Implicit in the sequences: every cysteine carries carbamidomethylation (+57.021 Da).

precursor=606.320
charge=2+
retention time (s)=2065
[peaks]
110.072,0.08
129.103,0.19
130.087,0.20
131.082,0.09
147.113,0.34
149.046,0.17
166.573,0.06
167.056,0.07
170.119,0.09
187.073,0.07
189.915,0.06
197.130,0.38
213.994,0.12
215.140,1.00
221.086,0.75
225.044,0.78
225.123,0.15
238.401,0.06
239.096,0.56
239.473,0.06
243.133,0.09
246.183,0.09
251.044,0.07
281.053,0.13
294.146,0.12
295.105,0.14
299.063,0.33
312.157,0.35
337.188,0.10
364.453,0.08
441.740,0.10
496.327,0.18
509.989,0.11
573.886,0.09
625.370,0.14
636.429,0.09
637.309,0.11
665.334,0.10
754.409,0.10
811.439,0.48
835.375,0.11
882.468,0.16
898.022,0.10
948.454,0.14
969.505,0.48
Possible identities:
* ELSAGEEHLVK | near certain
PTMs: none; Formula: C52H86N14O19; Monoisotopic mass: 1210.6194 Da; Intensity explained: 47%; Backbone bonds with an ion: 8 of 10; Protein match: KIF-binding protein (KIFBP, Q96EK5); Residues: 110-120; Order not shown by the fragments: E1-L2, H8-L9
Fragment matches: y1 (147.113), y2 (246.183), y4 (496.327), y5 (625.370), y6 (754.409), y7 (811.439), y8 (882.468), y8^2 (441.740), y9 (969.505), b2 (243.133), y1-H2O (129.103), y1-NH3 (130.087), b2-H2O (225.123), b3-H2O (312.157), b9-H2O (948.454), a2 (215.140), int. GE (187.073), H immonium (110.072)

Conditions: Taxonomy: Homo sapiens. Fragmented using HCD.